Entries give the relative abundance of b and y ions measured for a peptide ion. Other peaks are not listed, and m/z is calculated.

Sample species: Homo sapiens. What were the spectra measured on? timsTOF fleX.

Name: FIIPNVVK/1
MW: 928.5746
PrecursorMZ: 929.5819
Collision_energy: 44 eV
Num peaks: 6
261.160 28 b2
556.345 100 y5
585.340 22 b5
669.429 38 y6
684.408 25 b6
783.476 20 b7

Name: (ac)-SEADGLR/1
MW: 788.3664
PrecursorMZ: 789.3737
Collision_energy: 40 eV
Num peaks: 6
345.224 100 y3
445.157 6 b4
460.251 41 y4
502.178 53 b5
531.289 27 y5
660.331 39 y6

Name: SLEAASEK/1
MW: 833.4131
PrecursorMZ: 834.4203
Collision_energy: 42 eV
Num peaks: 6
401.203 100 b4
434.225 33 y4
505.262 14 y5
559.272 31 b6
634.304 16 y6
688.315 21 b7

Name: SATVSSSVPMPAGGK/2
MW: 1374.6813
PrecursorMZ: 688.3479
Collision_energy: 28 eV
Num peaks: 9
332.193 53 y4
429.246 86 y5
657.339 100 y7
756.407 62 y8
843.439 58 y9
930.471 33 y10
947.450 64 b10
1017.503 36 y11
1115.540 32 b12

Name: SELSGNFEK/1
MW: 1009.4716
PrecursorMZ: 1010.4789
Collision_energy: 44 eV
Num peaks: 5
423.224 51 y3
588.262 97 b6
681.320 100 y6
735.331 31 b7
794.404 68 y7